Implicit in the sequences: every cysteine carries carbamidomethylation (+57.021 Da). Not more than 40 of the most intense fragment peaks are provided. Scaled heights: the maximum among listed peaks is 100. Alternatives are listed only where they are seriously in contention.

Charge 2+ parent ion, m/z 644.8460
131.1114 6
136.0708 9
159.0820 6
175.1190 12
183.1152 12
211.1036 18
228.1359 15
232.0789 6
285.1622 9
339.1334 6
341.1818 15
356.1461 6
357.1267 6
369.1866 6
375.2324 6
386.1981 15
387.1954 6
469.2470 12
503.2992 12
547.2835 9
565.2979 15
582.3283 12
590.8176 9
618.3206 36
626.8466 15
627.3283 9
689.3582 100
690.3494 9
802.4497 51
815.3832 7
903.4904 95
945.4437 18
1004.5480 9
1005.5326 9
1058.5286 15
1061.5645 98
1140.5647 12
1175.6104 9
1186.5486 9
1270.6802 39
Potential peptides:
  LNGTTIADQTVR	0.99
Modifications: none; Calculated monoisotopic mass: 1287.6783 Da; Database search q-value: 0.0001; Measured neutral mass: 1287.677 Da; Order not fixed by the main ion series: T10-V11
Annotation:
689.36  y6
1061.56  y10
903.49  y8
802.45  y7
618.32  y5
211.10  b2-NH3
228.14  b2
386.20  b4
175.12  y1
469.25  b5-H2O
503.30  y4
582.33  b6-H2O
1004.55  y9
1175.61  y11
375.23  y3

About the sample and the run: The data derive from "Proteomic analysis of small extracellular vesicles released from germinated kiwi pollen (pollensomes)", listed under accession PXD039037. This one is from Actinidia chinensis. Experimental condition: material: extracellular vesicles from pollen; treatment: germinated pollen; medium: germination medium (10% sucrose, boric acid, calcium nitrate). The digestion used trypsin. Mass spectrometer: TripleTOF 6600.